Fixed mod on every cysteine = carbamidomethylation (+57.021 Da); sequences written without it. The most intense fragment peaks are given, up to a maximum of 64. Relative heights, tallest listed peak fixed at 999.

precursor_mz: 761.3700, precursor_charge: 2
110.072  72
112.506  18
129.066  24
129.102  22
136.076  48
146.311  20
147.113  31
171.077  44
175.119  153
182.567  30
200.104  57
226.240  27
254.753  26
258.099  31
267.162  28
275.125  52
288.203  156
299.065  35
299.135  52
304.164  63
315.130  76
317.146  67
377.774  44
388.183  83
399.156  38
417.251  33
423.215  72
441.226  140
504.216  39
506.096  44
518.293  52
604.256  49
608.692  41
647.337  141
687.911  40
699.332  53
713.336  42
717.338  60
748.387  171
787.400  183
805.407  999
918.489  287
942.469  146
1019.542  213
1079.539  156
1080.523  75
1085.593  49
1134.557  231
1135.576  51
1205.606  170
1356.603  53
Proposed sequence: STQADTIGTETLER
Posterior probability: 0.90
Could also be: none
Modified residues: none; Molecular formula: C61H104N18O27; Share of listed intensity explained: 66%; Cleavages seen: 11 of 13; Residues whose order the peaks leave open: S1-Q3
Assigned peaks: 175.119 -> y1 +R, 304.164 -> y2 +E, 417.251 -> y3 +L, 518.293 -> y4 +T, 647.337 -> y5 +E, 748.387 -> y6 +T, 805.407 -> y7 +G, 918.489 -> y8 +I, 1019.542 -> y9 +T, 1134.557 -> y10 +D, 1205.606 -> y11 +A, 317.146 -> b3 +STQ, 388.183 -> b4 +A, 604.256 -> b6 +DT, 717.338 -> b7 +I, 787.400 -> y7-H2O, 171.077 -> b2-H2O, 299.135 -> b3-H2O, 699.332 -> b7-H2O, 200.104 -> int QA, 315.130 -> int QAD

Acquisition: The analysed material came from Homo sapiens. Frag. method: HCD.